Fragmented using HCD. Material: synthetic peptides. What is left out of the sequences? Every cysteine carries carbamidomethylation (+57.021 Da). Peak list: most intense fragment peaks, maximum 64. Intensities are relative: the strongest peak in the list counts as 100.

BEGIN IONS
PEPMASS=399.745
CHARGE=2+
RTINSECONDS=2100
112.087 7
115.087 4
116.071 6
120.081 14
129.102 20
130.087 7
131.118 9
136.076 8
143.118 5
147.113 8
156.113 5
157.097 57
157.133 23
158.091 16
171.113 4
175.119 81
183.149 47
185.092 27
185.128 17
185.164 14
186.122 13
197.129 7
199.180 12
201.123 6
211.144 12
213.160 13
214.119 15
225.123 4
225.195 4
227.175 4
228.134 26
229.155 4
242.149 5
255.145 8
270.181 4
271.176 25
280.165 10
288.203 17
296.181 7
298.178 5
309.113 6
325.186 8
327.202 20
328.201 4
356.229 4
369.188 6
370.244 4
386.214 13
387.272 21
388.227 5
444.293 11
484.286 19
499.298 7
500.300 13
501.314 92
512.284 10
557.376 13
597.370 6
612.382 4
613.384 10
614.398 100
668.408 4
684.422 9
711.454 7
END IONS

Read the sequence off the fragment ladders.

Since the precursor at m/z 399.745 has charge 2+, its neutral mass is 797.475 Da.

The y series is read from the C-terminus and starts from water plus a proton (19.018):
y1 175.119: +156.101 = R
y2 288.203: +113.084 = L/I
y3 387.272: +99.069 = V
y4 501.314: +114.042 = N
y5 614.398: +113.084 = L/I
y6 711.454: +97.056 = P
Remaining mass between the last y ion and MH+: 87.03 = S

Here is the b series, read from the N-terminus and starting from a proton (1.007):
b2 185.092: +184.085 = a gap, perhaps P + S
b3 298.178: +113.086 = L/I

This spectrum was matched to SPLNVLR, which has a computed mass of 797.476 Da. Caveat: nothing in these steps tells L from I.

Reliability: 99%
Peak assignments: {"y5": 614.398, "y4": 501.314, "y1": 175.119, "a2": 157.097, "internal PL-28": 183.149, "b2": 185.092, "internal LN": 228.134, "y2-17": 271.176, "y3": 387.272, "internal LNV": 327.202, "y4-17": 484.286, "y2": 288.203, "y1-17": 158.091, "internal NV": 214.119, "internal VL-28": 185.164, "internal VL": 213.160, "internal NV-28": 186.122, "internal PL": 211.144, "b3-18": 280.165, "internal PLN": 325.186, "y6": 711.454, "imm(R-17)": 112.087, "y5-17": 597.370, "b3": 298.178, "y3-17": 370.244, "y6^2": 356.229, "a3": 270.181}